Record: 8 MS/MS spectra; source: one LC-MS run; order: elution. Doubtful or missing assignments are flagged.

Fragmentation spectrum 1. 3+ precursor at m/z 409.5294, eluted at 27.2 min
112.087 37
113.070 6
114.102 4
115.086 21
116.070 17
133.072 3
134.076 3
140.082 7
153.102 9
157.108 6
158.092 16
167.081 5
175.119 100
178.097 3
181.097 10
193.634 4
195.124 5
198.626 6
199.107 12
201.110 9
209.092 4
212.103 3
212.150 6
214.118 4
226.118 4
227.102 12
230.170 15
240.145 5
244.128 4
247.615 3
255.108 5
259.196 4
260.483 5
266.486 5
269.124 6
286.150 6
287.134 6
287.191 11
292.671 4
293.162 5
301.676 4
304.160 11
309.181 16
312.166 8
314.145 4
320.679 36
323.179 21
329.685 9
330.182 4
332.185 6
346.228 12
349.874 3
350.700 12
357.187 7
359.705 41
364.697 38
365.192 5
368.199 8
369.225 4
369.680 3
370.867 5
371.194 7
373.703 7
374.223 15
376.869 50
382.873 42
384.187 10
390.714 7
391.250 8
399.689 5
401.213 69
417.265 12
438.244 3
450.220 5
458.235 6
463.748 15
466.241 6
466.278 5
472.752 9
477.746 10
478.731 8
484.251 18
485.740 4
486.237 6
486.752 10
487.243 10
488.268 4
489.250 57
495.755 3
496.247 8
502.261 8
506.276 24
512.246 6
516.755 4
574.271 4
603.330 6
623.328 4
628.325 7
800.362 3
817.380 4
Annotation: imm. R-NH3 (112.087); y1-H2O (157.108); y1-NH3 (158.092); y1 (175.119); internal PE-CO (199.107); y3++ (201.110); internal PE-H2O (209.092); internal PE (227.102); whole tag (230.170); a1 (259.196); y2-H2O (286.150); y2-NH3 (287.134); b1 (287.191); y2 (304.160); y5-H3PO4++ (320.679); b4++ (323.179); a2 (346.228); b5-H3PO4++ (364.697); b2 (374.223); p-H3PO4+++ (376.869); y3-NH3 (384.187); y3 (401.213); b7-H3PO4++ (477.746); y4-H3PO4 (484.251); b3 (489.250); b4-NH3 (628.325)
Peptide call: [TMT6plex]-GSDRT[Phospho]PER
Chance of being right: 99%
Mass error: +0.7 ppm | Bond coverage: 7 of 7 | Source protein: Putative RNA-binding protein 15B (RBM15B, Q8NDT2) | Location: 627-634 | Observed mass: 1225.566 Da

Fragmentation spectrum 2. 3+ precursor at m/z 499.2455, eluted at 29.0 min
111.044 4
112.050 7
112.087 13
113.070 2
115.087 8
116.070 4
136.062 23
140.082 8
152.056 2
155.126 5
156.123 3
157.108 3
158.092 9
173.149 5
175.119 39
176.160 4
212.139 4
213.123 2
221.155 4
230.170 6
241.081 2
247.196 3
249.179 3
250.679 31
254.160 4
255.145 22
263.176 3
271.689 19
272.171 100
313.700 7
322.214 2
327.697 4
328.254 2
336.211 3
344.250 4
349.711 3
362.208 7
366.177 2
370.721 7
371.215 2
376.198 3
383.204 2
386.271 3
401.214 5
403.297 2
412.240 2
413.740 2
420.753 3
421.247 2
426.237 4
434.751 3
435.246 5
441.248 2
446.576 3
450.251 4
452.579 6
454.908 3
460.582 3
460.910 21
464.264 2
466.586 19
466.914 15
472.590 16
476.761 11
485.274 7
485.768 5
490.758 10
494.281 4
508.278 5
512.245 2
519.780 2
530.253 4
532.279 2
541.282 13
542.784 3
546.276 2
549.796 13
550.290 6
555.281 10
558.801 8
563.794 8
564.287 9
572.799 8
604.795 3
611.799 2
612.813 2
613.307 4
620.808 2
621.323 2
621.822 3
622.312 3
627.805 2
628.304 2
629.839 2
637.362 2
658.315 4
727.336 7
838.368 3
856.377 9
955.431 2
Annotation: imm. R-NH3 (112.087); y1-H2O (157.108); y1-NH3 (158.092); y1 (175.119); whole tag (230.170); y2-H2O (254.160); y2-NH3 (255.145); b2-NH3++ (263.176); b2++ (271.689); y2 (272.171); b3-NH3++ (327.697); b3++ (336.211); b4-H3PO4++ (370.721); y3-H2O (383.204); b1 (386.271); y3 (401.214); b5-H3PO4++ (434.751); p-H3PO4+++ (466.586); y4-H2O (512.245); y4 (530.253); b7-H3PO4++ (563.794); y5 (658.315); y6-H3PO4 (727.336); y7-H3PO4 (856.377)
Peptide call: [TMT6plex]-RRES[Phospho]QEEPR
Chance of being right: 99%
Mass error: +0.2 ppm | Bond coverage: 8 of 8 | Source protein: Epidermal growth factor receptor kinase substrate 8-like protein 2 (EPS8L2, Q9H6S3) | Location: 237-245 | Observed mass: 1494.715 Da

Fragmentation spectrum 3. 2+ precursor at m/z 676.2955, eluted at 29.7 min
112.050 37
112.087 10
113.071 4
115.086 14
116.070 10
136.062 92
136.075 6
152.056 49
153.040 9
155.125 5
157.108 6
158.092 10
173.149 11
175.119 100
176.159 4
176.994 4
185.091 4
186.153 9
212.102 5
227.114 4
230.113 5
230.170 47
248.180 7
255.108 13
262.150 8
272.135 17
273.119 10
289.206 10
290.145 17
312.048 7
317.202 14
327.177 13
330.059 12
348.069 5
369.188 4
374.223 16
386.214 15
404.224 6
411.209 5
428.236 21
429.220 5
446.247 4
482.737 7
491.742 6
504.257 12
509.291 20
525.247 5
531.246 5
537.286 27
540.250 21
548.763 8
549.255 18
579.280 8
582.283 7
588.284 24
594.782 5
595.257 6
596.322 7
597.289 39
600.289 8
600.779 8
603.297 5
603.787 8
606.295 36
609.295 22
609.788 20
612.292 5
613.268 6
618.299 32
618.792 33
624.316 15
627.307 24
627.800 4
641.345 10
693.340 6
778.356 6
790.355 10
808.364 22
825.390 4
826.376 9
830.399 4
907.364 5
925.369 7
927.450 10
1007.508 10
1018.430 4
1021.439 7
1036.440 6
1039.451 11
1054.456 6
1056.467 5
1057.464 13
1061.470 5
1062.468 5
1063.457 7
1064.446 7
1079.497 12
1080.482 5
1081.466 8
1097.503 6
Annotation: imm. R-NH3 (112.087); imm. Y (136.075); y1-H2O (157.108); y1-NH3 (158.092); y1 (175.119); whole tag (230.170); y2-H2O (272.135); y2-NH3 (273.119); a1 (289.206); y2 (290.145); b1 (317.202); b2 (374.223); y3-H2O (428.236); y3-NH3 (429.220); y3 (446.247); b7-H3PO4++ (482.737); a3 (509.291); b3 (537.286); b8-H3PO4++ (540.250); a4 (596.322); b4 (624.316); p-H3PO4++ (627.307); b5-H3PO4 (693.340); b6-H3PO4 (808.364); b8-H3PO4 (1079.497)
Peptide call: [TMT6plex]-SGYSS[Phospho]DRDR
Chance of being right: 98%
Mass error: -0.3 ppm | Bond coverage: 7 of 8 | Source protein: Probable ATP-dependent RNA helicase DDX5 (DDX5, P17844) | Location: 2-10 | Observed mass: 1350.576 Da

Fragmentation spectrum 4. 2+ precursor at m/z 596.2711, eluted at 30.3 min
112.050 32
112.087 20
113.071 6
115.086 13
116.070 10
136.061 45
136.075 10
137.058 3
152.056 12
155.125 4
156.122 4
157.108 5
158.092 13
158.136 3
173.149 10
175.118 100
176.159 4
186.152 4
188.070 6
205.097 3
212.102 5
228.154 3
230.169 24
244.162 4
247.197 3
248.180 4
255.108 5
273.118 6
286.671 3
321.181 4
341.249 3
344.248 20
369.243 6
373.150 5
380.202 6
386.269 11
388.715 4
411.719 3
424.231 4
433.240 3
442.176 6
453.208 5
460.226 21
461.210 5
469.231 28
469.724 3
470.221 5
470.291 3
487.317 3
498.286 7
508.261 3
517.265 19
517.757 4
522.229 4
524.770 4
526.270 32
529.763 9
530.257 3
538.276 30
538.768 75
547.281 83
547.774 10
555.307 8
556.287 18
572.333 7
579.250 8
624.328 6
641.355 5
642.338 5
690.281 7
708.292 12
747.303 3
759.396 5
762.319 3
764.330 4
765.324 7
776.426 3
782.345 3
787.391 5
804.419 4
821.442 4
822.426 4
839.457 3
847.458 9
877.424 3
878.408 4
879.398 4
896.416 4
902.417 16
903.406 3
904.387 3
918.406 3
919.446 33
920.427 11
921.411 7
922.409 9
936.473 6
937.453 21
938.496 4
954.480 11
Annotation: imm. R-NH3 (112.087); imm. Y (136.075); y1-H2O (157.108); y1-NH3 (158.092); y1 (175.118); whole tag (230.169); y2-NH3 (273.118); b4-H3PO4++ (321.181); b1 (386.269); y3 (453.208); b6-H3PO4++ (460.226); a2 (487.317); b2-NH3 (498.286); y4-H3PO4 (522.229); p-H3PO4++ (547.281); b3-NH3 (555.307); b3 (572.333); y5-H3PO4 (579.250); b4-H3PO4 (641.355); y6-H3PO4 (708.292); b5-H3PO4 (804.419); b6-H3PO4 (919.446)
Peptide call: [TMT6plex]-REGS[Phospho]YDR
Chance of being right: 99%
Mass error: -0.6 ppm | Bond coverage: 4 of 6 | Source protein: Nuclear receptor coactivator 5 (NCOA5, Q9HCD5) | Location: 123-129 | Observed mass: 1190.528 Da

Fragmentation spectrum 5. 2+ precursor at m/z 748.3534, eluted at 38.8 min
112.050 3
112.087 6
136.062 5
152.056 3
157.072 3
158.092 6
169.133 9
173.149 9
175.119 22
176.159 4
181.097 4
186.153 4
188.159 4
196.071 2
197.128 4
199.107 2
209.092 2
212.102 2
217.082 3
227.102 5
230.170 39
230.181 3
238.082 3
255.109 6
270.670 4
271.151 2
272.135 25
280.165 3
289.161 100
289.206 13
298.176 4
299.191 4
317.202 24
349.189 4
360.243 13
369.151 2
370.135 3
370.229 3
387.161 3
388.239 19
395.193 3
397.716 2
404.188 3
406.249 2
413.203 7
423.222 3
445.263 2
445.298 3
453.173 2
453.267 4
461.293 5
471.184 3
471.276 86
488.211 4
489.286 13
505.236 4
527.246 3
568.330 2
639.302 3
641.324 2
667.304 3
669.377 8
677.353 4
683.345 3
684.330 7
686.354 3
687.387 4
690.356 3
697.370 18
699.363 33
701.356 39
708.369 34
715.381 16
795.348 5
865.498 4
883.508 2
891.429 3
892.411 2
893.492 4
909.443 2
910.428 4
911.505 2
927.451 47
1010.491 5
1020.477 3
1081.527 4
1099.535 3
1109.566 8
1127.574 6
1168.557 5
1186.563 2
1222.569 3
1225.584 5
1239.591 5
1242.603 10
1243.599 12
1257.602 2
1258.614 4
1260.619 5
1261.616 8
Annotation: imm. R-NH3 (112.087); y1-NH3 (158.092); internal PV-CO (169.133); y1 (175.119); internal PV (197.128); internal PE-CO (199.107); internal PE-H2O (209.092); internal TD (217.082); internal PE (227.102); whole tag (230.170); y2-H2O (271.151); y2-NH3 (272.135); internal PVT-H2O (280.165); y2 (289.161); a1 (289.206); internal PVT (298.176); b1 (317.202); a2 (360.243); b2-H2O (370.229); y3-NH3 (387.161); b2 (388.239); y3 (404.188); internal PVTD (413.203); internal PEPV (423.222); b3-H3PO4 (471.276); y4-NH3 (488.211); y4 (505.236); internal PVTDN (527.246); b4-H3PO4 (568.330); internal PEPVTD (639.302); y6-H2O (683.345); y6-NH3 (684.330); b5-H3PO4 (697.370); p-H3PO4++ (699.363); y6 (701.356); b5 (795.348); b7-H3PO4 (893.492); y8-H2O (909.443); y8-NH3 (910.428); y8 (927.451); y9-H3PO4 (1010.491); y10-H3PO4 (1081.527); b9-H3PO4 (1109.566)
Peptide call: [TMT6plex]-SAT[Phospho]PEPVTDNR
Chance of being right: 99%
Mass error: +0.3 ppm | Bond coverage: 8 of 10 | Source protein: Regulation of nuclear pre-mRNA domain-containing protein 2 (RPRD2, Q5VT52) | Location: 356-366 | Observed mass: 1494.692 Da

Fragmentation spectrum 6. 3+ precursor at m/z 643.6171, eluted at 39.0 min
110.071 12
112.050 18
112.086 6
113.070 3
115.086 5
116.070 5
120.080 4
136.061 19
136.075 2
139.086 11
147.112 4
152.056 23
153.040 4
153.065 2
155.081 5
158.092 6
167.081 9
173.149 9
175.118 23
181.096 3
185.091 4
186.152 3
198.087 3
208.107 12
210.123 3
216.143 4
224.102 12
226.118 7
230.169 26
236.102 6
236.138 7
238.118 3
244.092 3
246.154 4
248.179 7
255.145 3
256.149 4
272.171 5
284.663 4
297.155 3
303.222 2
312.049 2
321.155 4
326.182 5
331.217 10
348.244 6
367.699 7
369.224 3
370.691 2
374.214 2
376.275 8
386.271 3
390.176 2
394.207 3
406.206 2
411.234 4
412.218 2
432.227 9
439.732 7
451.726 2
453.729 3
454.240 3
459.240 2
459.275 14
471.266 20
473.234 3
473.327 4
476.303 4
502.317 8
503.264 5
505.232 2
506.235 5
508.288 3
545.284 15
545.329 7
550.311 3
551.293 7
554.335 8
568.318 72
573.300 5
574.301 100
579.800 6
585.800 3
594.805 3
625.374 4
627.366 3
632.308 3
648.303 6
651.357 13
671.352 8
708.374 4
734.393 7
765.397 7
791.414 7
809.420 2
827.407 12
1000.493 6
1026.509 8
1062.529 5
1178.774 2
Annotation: imm. R-NH3 (112.086); internal PG (155.081); y1-NH3 (158.092); internal SP-H2O (167.081); y1 (175.118); internal SP (185.091); internal PQ (226.118); whole tag (230.169); y4++ (236.138); internal QD (244.092); y2 (246.154); y5++ (284.663); internal PQA (297.155); a1 (303.222); y6-H3PO4++ (326.182); b1 (331.217); y3 (374.214); internal PPQA (394.207); y4-NH3 (454.240); b2 (459.275); y4 (471.266); y5-NH3 (551.293); y5 (568.318); b3 (574.301); y6-H3PO4 (651.357); b4 (671.352); y8-H3PO4 (809.420); b6-H3PO4 (827.407)
Peptide call: [TMT6plex]-TQDPS[Phospho]SPGTT[Phospho]PPQAR
Chance of being right: 50%
Not ruled out: [TMT6plex]-TQDPSS[Phospho]PGTT[Phospho]PPQAR (confidence 45%)
These differ only in where the modification sits.
Source protein: Chromatin assembly factor 1 subunit B (CHAF1B, Q13112) | Location: 424-438 | Observed mass: 1927.829 Da

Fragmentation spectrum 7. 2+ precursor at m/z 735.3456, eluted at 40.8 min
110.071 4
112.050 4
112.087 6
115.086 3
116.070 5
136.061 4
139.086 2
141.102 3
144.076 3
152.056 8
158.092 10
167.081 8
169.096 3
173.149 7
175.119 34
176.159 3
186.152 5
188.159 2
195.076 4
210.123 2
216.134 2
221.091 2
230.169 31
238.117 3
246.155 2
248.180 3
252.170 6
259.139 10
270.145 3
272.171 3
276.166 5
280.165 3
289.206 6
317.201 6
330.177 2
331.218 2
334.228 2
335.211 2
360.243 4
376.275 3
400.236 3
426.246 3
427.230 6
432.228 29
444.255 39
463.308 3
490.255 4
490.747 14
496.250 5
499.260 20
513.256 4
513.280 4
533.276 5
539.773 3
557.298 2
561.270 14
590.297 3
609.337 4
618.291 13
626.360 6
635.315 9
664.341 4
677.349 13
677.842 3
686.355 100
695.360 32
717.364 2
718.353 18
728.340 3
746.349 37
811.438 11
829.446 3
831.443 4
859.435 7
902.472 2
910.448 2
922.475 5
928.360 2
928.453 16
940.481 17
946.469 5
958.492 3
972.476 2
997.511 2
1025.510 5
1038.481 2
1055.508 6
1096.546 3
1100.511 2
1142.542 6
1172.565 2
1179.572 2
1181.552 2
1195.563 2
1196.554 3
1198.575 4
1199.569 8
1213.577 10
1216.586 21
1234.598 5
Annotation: imm. R-NH3 (112.087); internal PA-CO (141.102); y1-NH3 (158.092); internal PA (169.096); y1 (175.119); whole tag (230.169); y2-NH3 (259.139); internal PAT (270.145); y2 (276.166); a1 (289.206); b1 (317.201); y3-NH3 (330.177); y4-H2O (426.246); y4-NH3 (427.230); b2 (432.228); y4 (444.255); y5-H3PO4 (513.280); a3 (533.276); b3 (561.270); a4 (590.297); b4 (618.291); y6-H3PO4 (626.360); p-H3PO4++ (686.355); a5 (718.353); b5-H2O (728.340); b5 (746.349); y8-H3PO4 (811.438); a6 (831.443); b6 (859.435); b7-H3PO4 (928.453); y9-H3PO4 (940.481); b8-H3PO4 (1025.510); y10-H3PO4 (1055.508); b9-H3PO4 (1096.546)
Peptide call: [TMT6plex]-SDEGQLS[Phospho]PATR
Chance of being right: 99%
Mass error: +0.3 ppm | Bond coverage: 9 of 10 | Source protein: Plectin (PLEC, Q15149) | Location: 714-724 | Observed mass: 1468.677 Da

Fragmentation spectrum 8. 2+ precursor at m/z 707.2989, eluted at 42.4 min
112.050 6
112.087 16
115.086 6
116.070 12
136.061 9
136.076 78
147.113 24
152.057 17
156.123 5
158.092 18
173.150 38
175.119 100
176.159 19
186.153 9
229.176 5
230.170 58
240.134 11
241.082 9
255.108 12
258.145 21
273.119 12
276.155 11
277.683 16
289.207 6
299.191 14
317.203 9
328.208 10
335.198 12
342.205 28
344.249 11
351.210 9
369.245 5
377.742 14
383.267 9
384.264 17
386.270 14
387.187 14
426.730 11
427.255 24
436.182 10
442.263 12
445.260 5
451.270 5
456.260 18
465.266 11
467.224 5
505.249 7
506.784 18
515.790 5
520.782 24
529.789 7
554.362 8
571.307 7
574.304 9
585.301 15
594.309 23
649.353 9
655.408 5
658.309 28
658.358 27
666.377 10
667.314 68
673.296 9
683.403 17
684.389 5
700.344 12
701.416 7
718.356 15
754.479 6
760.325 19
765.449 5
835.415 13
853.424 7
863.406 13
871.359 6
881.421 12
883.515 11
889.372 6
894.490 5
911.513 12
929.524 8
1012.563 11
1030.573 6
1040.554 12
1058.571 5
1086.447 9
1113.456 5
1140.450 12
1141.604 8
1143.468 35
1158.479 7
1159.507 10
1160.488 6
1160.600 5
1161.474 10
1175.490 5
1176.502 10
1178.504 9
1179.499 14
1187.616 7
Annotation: imm. R-NH3 (112.087); imm. Y (136.076); y1-NH3 (158.092); y1 (175.119); whole tag (230.170); y2-NH3 (273.119); b2-H3PO4 (427.255); y3-NH3 (436.182); p-H3PO4++ (658.309); y5 (673.296); b5-H3PO4 (700.344); y6 (760.325); b6-H3PO4 (863.406); y7-H2O (871.359); y7 (889.372)
Peptide call: [TMT6plex]-S[Phospho]QESGYYDR
Chance of being right: 60%
Not ruled out: [TMT6plex]-SQES[Phospho]GYYDR (confidence 40%)
These differ only in where the modification sits.
Source protein: Matrin-3 (MATR3, P43243) | Location: 208-216 | Observed mass: 1412.583 Da

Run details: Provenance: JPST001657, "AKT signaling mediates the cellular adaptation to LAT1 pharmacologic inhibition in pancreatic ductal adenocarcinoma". The sample was sourced from Homo sapiens. The protease here was trypsin. Data were collected on Q Exactive.